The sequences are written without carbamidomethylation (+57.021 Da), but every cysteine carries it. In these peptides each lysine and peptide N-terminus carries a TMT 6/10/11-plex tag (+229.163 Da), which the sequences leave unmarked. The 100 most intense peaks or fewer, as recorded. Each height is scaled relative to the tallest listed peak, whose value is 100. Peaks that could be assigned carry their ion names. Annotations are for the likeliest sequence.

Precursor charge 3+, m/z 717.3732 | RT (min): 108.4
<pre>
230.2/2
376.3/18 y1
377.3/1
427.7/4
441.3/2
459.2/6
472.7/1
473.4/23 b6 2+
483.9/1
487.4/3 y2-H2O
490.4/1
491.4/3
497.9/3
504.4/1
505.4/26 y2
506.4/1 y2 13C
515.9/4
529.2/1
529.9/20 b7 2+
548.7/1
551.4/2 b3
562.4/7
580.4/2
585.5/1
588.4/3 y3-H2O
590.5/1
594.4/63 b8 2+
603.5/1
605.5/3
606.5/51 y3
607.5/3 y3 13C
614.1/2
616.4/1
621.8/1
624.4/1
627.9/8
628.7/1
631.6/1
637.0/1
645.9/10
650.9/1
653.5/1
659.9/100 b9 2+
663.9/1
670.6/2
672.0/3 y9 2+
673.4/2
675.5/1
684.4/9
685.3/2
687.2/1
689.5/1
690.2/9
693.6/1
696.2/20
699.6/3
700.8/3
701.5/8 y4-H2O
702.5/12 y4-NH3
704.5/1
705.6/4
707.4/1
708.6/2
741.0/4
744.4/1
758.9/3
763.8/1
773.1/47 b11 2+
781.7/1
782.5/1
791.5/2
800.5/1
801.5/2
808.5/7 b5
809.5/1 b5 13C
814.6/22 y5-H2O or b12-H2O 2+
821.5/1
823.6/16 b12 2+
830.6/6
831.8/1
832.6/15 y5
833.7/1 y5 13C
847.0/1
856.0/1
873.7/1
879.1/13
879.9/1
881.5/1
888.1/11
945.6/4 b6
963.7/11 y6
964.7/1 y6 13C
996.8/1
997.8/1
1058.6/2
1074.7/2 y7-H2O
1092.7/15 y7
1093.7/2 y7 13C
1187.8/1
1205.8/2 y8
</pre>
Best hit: M[Oxidation]SSPCHIEMILTEK [very strong, 99%]
Modifications: oxidation on M1
Elemental formula: C86[13C]8H158N20[15N]2O28S3
Theoretical neutral mass: 2149.0987 Da
Explained intensity: 72%
Taxon: Homo sapiens
Measured neutral mass: 2149.098 Da
Peptide ends: one end was not made by the enzyme
Residues whose order the peaks leave open: M1-S3, P4-C5

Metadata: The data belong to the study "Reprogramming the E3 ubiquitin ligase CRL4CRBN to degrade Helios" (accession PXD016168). Biological source: Homo sapiens. Conditions of this sample: run type: fraction series; strain: Jurkat; material: cells; health: T-cell acute lymphoblastic leukemia cell line; time: 4 hours; tmt channels: vehicle (DMSO) x3, ALV1 1 µM, ALV2 1 µM; fraction: 17. Enzyme: trypsin. Tandem mass spectra were obtained on Orbitrap Fusion Lumos by means of CID fragmentation. Fragment m/z values are accurate only to about 0.5.